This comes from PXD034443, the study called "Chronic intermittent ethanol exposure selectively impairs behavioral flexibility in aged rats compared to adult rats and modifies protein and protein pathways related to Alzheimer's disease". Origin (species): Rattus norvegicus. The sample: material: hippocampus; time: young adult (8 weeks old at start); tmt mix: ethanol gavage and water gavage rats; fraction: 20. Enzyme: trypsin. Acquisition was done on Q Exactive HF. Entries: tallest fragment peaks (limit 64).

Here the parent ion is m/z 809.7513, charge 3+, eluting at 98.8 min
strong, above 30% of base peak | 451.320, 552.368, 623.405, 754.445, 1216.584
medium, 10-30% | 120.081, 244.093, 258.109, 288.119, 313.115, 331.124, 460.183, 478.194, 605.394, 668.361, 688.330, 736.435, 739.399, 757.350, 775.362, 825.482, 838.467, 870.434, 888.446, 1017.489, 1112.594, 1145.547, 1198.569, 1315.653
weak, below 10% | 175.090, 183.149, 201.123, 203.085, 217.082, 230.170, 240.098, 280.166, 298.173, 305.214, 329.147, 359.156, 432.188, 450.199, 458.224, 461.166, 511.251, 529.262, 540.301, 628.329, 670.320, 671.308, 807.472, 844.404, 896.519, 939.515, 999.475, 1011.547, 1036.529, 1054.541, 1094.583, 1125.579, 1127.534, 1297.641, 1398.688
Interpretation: QDSFPISLEQAVTDAAMATK(+304.21) - very high
Calculated monoisotopic mass: 2426.2324 Da
Mass error: -0.1 ppm
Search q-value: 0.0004
Taxon: Rattus norvegicus
Stretches of unproven order: Q1-D2, P5-I6
Assignments:
m/z 451.320: y1
m/z 552.368: y2
m/z 623.405: y3
m/z 754.445: y4
m/z 825.482: y5
m/z 896.519: y6
m/z 1011.547: y7
m/z 1112.594: y8
m/z 244.093: b2
m/z 331.124: b3
m/z 478.194: b4
m/z 688.330: b6
m/z 775.362: b7
m/z 888.446: b8
m/z 1017.489: b9
m/z 1145.547: b10
m/z 1216.584: b11
m/z 1315.653: b12
m/z 605.394: y3-H2O
m/z 736.435: y4-H2O
m/z 807.472: y5-H2O
m/z 1094.583: y8-H2O
m/z 313.115: b3-H2O
m/z 460.183: b4-H2O
m/z 461.166: b4-NH3
m/z 670.320: b6-H2O
m/z 671.308: b6-NH3
m/z 757.350: b7-H2O
m/z 870.434: b8-H2O
m/z 999.475: b9-H2O
m/z 1127.534: b10-H2O
m/z 1198.569: b11-H2O
m/z 1297.641: b12-H2O
m/z 1398.688: b13-H2O
m/z 450.199: a4
m/z 175.090: int. AM-CO
m/z 201.123: int. IS
m/z 203.085: int. AM
m/z 217.082: int. TD
m/z 240.098: int. EQ-H2O
m/z 258.109: int. EQ
m/z 280.166: int. PIS-H2O
m/z 288.119: int. TDA
m/z 298.173: int. PIS
m/z 329.147: int. EQA
m/z 359.156: int. TDAA
m/z 458.224: int. SLEQ
m/z 540.301: int. PISLE
m/z 668.361: int. PISLEQ
m/z 120.081: F immonium
m/z 305.214: tag ion